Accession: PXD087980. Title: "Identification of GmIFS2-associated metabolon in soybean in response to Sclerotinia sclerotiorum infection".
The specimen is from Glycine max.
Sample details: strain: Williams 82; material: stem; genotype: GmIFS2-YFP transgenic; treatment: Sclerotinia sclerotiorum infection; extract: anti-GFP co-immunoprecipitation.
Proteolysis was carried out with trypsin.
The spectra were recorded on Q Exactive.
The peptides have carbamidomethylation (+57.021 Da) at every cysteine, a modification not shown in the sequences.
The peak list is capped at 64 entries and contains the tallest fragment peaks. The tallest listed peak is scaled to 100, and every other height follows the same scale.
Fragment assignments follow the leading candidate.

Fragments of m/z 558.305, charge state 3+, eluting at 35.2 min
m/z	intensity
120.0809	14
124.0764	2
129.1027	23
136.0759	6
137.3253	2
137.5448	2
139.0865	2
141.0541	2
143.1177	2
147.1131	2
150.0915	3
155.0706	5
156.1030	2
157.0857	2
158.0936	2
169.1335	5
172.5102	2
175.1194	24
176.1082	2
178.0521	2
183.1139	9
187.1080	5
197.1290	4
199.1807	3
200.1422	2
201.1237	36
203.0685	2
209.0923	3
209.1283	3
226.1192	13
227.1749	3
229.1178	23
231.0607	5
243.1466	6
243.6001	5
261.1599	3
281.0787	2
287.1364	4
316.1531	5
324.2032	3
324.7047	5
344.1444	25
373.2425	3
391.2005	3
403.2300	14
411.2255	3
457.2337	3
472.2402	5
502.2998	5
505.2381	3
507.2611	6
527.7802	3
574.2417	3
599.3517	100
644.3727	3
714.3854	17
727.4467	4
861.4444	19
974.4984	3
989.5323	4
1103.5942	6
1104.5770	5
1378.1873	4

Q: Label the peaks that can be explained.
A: 599.3517 = y5; 201.1237 = a2; 344.1444 = b3; 175.1194 = y1; 229.1178 = b2; 861.4444 = y7; 714.3854 = y6; 403.2300 = y3; 120.0809 = imm. F; 1103.5942 = y9; 243.1466 = internal-NK; 316.1531 = a3; 169.1335 = internal-PV-CO; 231.0607 = internal-DD; 502.2998 = y4; 197.1290 = internal-PV; 287.1364 = y2-NH3; 989.5323 = y8; 199.1807 = internal-IL-CO; 411.2255 = internal-DPVV; 505.2381 = internal-NKFD; 391.2005 = internal-KFD; 457.2337 = b4; 227.1749 = internal-IL; 203.0685 = internal-DD-CO; 158.0936 = y1-NH3

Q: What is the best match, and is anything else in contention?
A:
1. IDDILNKFDPVVER (confidence 0.99)